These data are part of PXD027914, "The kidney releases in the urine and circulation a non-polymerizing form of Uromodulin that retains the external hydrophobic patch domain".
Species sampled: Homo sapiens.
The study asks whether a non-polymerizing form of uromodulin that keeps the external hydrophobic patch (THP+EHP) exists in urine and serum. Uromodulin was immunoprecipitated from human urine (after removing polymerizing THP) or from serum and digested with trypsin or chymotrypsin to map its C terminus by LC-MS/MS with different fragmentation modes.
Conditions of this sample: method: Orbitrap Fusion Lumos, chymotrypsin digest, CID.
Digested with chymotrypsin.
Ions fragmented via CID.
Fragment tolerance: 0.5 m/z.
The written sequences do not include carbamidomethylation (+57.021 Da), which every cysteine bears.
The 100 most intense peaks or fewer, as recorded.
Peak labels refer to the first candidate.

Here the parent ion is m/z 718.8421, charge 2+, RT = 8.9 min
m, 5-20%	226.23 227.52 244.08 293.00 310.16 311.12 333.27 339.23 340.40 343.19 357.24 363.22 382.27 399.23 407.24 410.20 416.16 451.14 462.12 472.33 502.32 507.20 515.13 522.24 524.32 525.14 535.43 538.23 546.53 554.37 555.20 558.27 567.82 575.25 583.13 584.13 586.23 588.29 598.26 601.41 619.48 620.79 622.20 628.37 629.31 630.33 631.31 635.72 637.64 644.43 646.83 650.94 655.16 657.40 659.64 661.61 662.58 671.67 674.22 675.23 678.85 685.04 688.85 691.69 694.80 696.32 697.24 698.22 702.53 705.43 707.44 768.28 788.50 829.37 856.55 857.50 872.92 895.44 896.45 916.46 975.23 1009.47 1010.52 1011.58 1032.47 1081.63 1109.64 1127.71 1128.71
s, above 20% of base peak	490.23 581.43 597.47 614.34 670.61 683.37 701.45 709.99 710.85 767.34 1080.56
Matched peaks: y(2) (310.16), y(4) (581.43), y(5) (696.32), y(6) (767.34), y(7) (895.44), y(8) (1009.47), y(9) (1080.56), y(10)++ (597.47), b(2) (244.08), b(3) (357.24), b(6) (670.61), b(8) (856.55), b(10) (1127.71), y(3)-H2O (407.24), b(2)-H2O (226.23), b(3)-H2O (339.23), b(4)-H2O (410.20), b(5)-H2O (524.32), b(10)-H2O (1109.64), precursor-H2O++ (709.99), b(6) 13C (671.67), y(6) 13C (768.28), y(8) 13C (1010.52), y(9) 13C (1081.63), b(10) 13C (1128.71)
Putative peptide: ENLANKADRDQY
Estimated confidence: 0.99
Calculated monoisotopic mass: 1435.6692 Da
Mass error: +0.3 ppm
Intensity explained: 32%
Cleavages seen: 8 of 11
Protein's organism: Homo sapiens